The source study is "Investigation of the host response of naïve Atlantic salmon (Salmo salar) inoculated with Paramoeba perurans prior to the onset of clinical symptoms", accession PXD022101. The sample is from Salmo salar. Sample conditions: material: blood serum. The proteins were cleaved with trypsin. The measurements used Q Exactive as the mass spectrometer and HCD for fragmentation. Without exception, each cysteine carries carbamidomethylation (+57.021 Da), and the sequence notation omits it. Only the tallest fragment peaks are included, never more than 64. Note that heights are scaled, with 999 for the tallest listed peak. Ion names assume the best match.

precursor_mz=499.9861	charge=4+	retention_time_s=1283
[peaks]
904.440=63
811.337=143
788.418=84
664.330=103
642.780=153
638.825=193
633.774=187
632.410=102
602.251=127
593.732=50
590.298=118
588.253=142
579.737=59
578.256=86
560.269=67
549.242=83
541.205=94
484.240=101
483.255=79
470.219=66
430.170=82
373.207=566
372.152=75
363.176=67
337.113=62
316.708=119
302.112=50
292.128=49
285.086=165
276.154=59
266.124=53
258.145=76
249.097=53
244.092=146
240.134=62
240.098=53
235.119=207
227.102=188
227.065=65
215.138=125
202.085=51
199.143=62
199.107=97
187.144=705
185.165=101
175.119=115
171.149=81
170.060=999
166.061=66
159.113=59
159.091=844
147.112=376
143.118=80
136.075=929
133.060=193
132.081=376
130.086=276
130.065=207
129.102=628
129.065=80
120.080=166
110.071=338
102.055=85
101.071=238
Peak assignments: 147.112 (y1), 276.154 (y2), 373.207 (y3), 664.330 (y5), 590.298 (y9^2), 638.825 (y10^2), 302.112 (b2), 430.170 (b3), 129.102 (y1-H2O), 130.086 (y1-NH3), 258.145 (y2-H2O), 483.255 (y4-H2O), 484.240 (y4-NH3), 541.205 (b4-NH3), 602.251 (b9-NH3^2), 363.176 (int PHQ), 372.152 (int DQQ), 101.071 (imm. Q), 102.055 (imm. E), 110.071 (imm. H), 136.075 (imm. Y), 159.091 (imm. W)
Likeliest peptide: WDQQYPHQHIYQPEK [99%]
Mods: none; Monoisotopic mass: 1995.9228 Da; Error: -3.7 ppm; Share of listed intensity explained: 48%; Bonds covered: 8 of 14; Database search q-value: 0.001; Residues the ladder does not order: W1-D2, Q4-Y5, H7-I10, Y11-Q12